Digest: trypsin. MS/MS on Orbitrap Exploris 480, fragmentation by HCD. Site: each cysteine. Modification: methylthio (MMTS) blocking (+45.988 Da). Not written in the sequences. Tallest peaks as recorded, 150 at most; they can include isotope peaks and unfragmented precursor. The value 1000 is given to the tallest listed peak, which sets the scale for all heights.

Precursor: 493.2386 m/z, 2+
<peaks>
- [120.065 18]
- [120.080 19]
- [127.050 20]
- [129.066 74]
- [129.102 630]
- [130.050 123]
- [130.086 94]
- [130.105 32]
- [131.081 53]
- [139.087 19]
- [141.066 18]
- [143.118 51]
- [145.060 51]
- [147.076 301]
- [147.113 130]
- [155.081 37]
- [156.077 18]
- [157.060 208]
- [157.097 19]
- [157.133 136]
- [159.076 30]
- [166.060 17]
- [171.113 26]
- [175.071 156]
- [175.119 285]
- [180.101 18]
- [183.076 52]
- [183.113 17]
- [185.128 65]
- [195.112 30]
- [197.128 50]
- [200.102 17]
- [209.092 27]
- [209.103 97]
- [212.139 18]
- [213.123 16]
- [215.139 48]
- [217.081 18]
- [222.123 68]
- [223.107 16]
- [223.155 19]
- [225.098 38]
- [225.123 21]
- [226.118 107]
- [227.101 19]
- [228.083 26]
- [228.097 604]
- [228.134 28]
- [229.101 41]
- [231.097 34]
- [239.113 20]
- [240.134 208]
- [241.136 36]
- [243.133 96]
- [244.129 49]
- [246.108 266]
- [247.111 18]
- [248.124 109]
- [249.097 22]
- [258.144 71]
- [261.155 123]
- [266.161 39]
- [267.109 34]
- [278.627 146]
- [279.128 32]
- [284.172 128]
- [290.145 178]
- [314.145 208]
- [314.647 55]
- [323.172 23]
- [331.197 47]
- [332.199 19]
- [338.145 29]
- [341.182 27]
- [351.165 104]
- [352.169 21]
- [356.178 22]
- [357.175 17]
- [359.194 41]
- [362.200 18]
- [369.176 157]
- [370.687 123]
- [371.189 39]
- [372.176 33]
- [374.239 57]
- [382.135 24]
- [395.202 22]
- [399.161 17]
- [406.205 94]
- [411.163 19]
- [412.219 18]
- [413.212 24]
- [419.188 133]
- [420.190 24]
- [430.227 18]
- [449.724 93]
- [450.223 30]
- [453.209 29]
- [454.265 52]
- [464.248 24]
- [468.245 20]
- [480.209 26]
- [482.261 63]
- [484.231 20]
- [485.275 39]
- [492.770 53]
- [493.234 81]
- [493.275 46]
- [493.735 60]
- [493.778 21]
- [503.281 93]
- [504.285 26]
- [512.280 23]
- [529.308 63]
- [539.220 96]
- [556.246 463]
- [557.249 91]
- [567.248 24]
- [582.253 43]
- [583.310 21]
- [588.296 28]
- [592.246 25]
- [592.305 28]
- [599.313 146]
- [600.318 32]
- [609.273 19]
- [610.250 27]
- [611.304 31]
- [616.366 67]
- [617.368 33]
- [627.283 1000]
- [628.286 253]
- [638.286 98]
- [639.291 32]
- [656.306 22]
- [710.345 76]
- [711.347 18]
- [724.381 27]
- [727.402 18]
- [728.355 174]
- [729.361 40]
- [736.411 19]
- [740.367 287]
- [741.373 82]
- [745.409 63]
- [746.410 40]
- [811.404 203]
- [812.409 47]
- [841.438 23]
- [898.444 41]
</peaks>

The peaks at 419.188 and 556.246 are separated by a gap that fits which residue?
Observed difference: 137.058. Matching residue: histidine (H). Residue mass: 137.059.

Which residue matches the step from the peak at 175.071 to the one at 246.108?
With a residue mass of 71.037, alanine (A) matches the gap of 71.037.

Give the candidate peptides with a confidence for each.
SSAIAHEDR
Chance of being right: 99%

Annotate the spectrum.
y1+	175.12
y2+	290.15
y3+	419.19
y4+	556.25
y4++	278.63
y5+	627.28
y5++	314.15
y6+	740.37
y6++	370.69
y7+	811.40
y7++	406.21
y8+	898.44
y8++	449.72
b2+	175.07
b3+	246.11
b4+	359.19
b5+	430.23
y4-NH3+	539.22
y5-H2O+	609.27
b2-H2O+	157.06
b3-H2O+	228.10
b4-H2O+	341.18
b5-H2O+	412.22
a2+	147.08
a4+	331.20
precursor-H2O++	484.23
int(SA-CO)	131.08
int(SA-H2O)	141.07
int(AI-CO)	157.13
int(SA)	159.08
int(AI)	185.13
int(AH)	209.10
int(HE-CO)	239.11
int(HE-H2O)	249.10
int(HE)	267.11
int(AHE)	338.15
int(HED)	382.14
b3-H2O+ 13C	229.10
b3+ 13C	247.11
y4++ 13C	279.13
y5++ 13C	314.65
a4+ 13C	332.20
y6++ 13C	371.19
y3+ 13C	420.19
y8++ 13C	450.22
y4+ 13C	557.25
y5+ 13C	628.29
y6+ 13C	741.37
y7+ 13C	812.41